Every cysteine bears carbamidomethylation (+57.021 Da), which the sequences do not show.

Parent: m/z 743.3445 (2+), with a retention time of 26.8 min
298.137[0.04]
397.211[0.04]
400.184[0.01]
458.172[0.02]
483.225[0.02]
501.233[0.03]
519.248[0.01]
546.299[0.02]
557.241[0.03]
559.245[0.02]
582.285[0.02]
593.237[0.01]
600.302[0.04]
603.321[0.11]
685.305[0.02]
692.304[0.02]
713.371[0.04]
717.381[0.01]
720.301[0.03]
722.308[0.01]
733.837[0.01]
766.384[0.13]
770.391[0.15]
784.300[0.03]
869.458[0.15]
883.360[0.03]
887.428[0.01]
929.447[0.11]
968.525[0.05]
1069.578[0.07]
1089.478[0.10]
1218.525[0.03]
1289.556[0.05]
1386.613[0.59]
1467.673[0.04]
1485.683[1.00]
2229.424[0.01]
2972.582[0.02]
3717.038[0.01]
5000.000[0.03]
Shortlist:
- VPAECYYGAQTAR (very high)
Modified residues: only the fixed ones | Elemental formula: C64H96N18O21S | Calculated mass: 1484.6718 Da | Share of listed intensity explained: 73% | Bonds covered: 8 of 12 | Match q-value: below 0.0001
Fragment annotation: b(4) at 397.21, int. PAEC at 458.17, y(5) at 546.30, b(5) at 557.24, y(6) at 603.32, a(6) at 692.30, b(6) at 720.30, y(7) at 766.38, int. PAECYY at 784.30, b(7) at 883.36, y(8) at 929.45, y(9) at 1089.48, y(10) at 1218.53, y(11) at 1289.56, y(12) at 1386.61, p at 1485.68

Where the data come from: Sample: Adineta vaga. Sample conditions: material: whole animal soluble protein extract. Protein cleavage by trypsin. MS used: timsTOF Pro.